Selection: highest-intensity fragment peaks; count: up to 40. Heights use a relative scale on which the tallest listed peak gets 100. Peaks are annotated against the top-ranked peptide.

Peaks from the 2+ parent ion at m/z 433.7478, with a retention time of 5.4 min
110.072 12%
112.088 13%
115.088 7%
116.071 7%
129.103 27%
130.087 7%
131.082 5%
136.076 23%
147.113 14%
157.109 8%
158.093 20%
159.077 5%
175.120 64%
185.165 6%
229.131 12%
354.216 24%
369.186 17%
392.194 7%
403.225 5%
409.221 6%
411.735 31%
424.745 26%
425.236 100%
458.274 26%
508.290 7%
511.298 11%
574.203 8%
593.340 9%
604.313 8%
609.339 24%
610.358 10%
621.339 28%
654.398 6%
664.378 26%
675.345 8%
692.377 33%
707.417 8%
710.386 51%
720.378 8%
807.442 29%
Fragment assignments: 112.088 immonium R-NH3 | 136.076 immonium Y | 157.109 y1-H2O+ | 158.093 y1-NH3+ | 175.120 y1+ | 229.131 y2-NH3+ | 392.194 y3-NH3+ | 409.221 y3+ | 424.745 precursor-H2O++ | 425.236 precursor-NH3++ | 458.274 b4+ | 508.290 y4+ | 593.340 a5+ | 604.313 b5-NH3+ | 609.339 y5+ | 621.339 b5+ | 664.378 a6+ | 675.345 b6-NH3+ | 692.377 b6+ | 710.386 y6+
Sequence: RTTVYAR 99%
Modifications: none | Molecular formula: C37H63N13O11 | Intensity explained: 67% | Cleavages seen: 6 of 6 | Source protein: Acylase ACY 1 (DEACI_1130, A0A8S0XVS0) | Species: Acididesulfobacillus acetoxydans | Neutral mass: 865.481 Da | Stretches of unproven order: none

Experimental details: This sample is of Acididesulfobacillus acetoxydans origin. The sample: strain: DSM 29876; material: cells; medium: anoxic basal medium with glycerol and yeast extract; time: mid-exponential phase; treatment: nitrate as electron acceptor (20 mM nitrate). Digestion: trypsin. Measured on Orbitrap Exploris 480 (HCD).